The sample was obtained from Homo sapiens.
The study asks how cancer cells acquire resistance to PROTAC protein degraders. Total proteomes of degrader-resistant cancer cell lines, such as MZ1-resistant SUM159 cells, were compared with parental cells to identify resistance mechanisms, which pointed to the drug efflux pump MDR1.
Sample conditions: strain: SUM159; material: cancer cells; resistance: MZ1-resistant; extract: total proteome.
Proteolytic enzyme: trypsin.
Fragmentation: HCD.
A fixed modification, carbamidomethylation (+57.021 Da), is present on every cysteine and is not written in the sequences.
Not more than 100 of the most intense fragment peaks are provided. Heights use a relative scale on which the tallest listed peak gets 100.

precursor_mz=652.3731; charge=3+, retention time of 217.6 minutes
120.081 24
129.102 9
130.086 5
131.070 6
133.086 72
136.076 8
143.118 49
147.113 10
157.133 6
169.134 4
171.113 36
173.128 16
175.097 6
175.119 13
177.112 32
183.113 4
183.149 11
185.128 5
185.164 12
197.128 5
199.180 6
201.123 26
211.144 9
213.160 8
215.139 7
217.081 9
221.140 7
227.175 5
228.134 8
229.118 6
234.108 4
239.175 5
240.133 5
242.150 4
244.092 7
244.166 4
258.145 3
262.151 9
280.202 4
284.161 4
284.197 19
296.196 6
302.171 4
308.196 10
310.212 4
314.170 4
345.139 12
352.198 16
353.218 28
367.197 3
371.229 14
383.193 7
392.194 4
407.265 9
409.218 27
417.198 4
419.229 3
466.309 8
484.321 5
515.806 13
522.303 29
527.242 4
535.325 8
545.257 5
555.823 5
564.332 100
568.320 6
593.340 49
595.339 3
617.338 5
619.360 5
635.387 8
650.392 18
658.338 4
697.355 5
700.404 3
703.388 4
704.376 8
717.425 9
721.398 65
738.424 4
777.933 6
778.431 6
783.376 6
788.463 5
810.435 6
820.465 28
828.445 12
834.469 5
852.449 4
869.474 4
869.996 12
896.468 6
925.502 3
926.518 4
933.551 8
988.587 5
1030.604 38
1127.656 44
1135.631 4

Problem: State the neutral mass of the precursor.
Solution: 1954.097 Da [(m/z − 1.00728) × 3].

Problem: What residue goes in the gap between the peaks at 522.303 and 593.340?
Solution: The gap equals 71.037 and corresponds to alanine (A), which has a residue mass of 71.037.

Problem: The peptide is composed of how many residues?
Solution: The peptide has 18 residues.

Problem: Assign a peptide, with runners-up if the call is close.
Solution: GILSITDQPPLVQAIFSR
Assignment confidence: 99%

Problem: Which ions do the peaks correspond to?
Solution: 175.119 y1, 262.151 y2, 409.218 y3, 522.303 y4, 593.340 y5, 721.398 y6, 820.465 y7, 933.551 y8, 1030.604 y9, 515.806 y9++, 1127.656 y10, 564.332 y10++, 171.113 b2, 284.197 b3, 371.229 b4, 828.445 b8, 925.502 b9, 1135.631 b11, 392.194 y3-NH3, 703.388 y6-H2O, 704.376 y6-NH3, 352.198 y6-H2O++, 555.823 y10-NH3++, 619.360 y11-H2O++, 353.218 b4-H2O, 810.435 b8-H2O, 143.118 a2, 157.133 internal AI-CO, 173.128 internal LS-CO, 183.113 internal LS-H2O, 183.149 internal PL-CO, 185.128 internal AI, 185.164 internal LV-CO, 197.128 internal IT-H2O, 199.180 internal IL-CO, 201.123 internal LS, 211.144 internal PL, 213.160 internal LV, 215.139 internal IT, 217.081 internal TD, 227.175 internal IL, 228.134 internal VQ, 244.092 internal DQ, 284.161 internal SIT-H2O, 302.171 internal SIT, 308.196 internal PPL, 310.212 internal PLV, 345.139 internal TDQ, 407.265 internal PPLV, 417.198 internal SITD, 419.229 internal AIFS, 535.325 internal PPLVQ, 120.081 imm F

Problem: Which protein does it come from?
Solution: Serine/threonine-protein phosphatase 6 regulatory ankyrin repeat subunit C (ANKRD52, Q8NB46), residues 2 to 19.